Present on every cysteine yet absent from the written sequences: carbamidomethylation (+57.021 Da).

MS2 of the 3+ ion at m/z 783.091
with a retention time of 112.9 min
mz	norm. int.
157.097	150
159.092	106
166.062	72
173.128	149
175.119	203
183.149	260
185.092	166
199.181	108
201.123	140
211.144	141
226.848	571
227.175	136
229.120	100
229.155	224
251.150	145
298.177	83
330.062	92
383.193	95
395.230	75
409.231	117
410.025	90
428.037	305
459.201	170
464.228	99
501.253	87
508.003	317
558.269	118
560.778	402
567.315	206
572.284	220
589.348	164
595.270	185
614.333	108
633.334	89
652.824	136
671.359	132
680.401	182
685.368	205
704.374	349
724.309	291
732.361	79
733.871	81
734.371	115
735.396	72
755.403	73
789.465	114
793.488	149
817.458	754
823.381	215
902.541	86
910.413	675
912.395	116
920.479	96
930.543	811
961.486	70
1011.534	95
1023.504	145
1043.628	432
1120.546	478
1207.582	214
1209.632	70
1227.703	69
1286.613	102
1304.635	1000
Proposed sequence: IHPGVEALLLPSPISVEMSAMR 0.99
Modifications: none
Molecular formula: C104H175N27O30S2
Monoisotopic mass: 2346.2440 Da
Explained intensity: 68%
Protein match: Phenylalanine--tRNA ligase beta subunit (pheT, Q8XE32)
Residues: 524-545
Species: Escherichia coli
Observed mass: 2346.251 Da
Specificity: one end was not made by the enzyme
Order not shown by the fragments: I1-H2, P3-E6, S19-M21
Ions assigned:
mz,ion
1304.635,y_12
930.543,b_9
817.458,b_8
910.413,y_8
1120.546,y_10
1043.628,b_10
560.778,y_10^2
704.374,b_7
724.309,y_6
183.149,internal LP-CO
823.381,y_7
1207.582,y_11
567.315,internal PGVEAL
175.119,y_1
595.270,y_5
185.092,internal PS
157.097,internal GV
173.128,internal IS-CO
1023.504,y_9
251.150,b_2
211.144,internal LP
201.123,internal IS
652.824,y_12^2
227.175,internal LL
409.231,b_8^2
789.465,a_8
199.181,internal LL-CO
1286.613,y_12-H2O
229.120,internal VE
464.228,y_4
383.193,internal PGVE
633.334,b_6
902.541,a_9
298.177,internal LPS
395.230,internal LPSP
1227.703,b_12

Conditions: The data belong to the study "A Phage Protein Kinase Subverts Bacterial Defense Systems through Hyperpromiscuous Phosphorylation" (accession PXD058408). The sample was taken from Escherichia coli. The study asks how the T7 phage kinase (T7K, gene 0.7) counteracts bacterial defences, using phosphoproteomics of E. coli infected with wild-type T7 and kinase mutants, other phages, or carrying defence systems. The design includes uninfected controls, kinase knockout and catalytic-dead T7 mutants, time courses, and three biological replicates per infection state. Sample details: material: cells. The protease used was trypsin. Precursors were fragmented using HCD.